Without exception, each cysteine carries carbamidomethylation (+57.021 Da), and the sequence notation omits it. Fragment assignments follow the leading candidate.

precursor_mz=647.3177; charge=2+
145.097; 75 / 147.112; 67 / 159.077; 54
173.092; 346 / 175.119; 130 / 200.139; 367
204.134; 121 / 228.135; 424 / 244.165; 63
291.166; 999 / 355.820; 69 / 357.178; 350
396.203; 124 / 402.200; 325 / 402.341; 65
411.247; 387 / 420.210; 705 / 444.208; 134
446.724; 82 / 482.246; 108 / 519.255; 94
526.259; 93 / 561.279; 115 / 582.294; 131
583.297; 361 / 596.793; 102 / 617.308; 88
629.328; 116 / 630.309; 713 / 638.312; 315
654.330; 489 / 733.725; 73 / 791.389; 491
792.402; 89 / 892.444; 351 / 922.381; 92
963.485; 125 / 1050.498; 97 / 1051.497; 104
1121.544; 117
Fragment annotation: 175.119 y1 | 411.247 y3 | 583.297 y5 | 654.330 y6 | 791.389 y7 | 396.203 y7++ | 892.444 y8 | 446.724 y8++ | 963.485 y9 | 482.246 y9++ | 1050.498 y10 | 1121.544 y11 | 561.279 y11++ | 596.793 y12++ | 173.092 b2 | 402.200 b5 | 145.097 a2 | 638.312 prec-H2O++ | 159.077 internal AS | 1051.497 y10 M+1
Match: TAASATHAGDVHR - 0.99
PTMs: none
Formula: C52H84N20O19
Monoisotopic mass: 1292.6222 Da
Bond coverage: 10 of 12
Protein match: DUF429 domain-containing protein (B9G79_13470, A0A1Z3NAM9)
Location: 31-43
Organism: Bdellovibrio bacteriovorus

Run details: Experimental condition: organism: Bdellovibrio bacteriovorus; material: cells; extract: whole cell extract; method: Q Exactive, HCD, 120 min gradient. The enzyme used for digestion was trypsin. Fragmentation = HCD.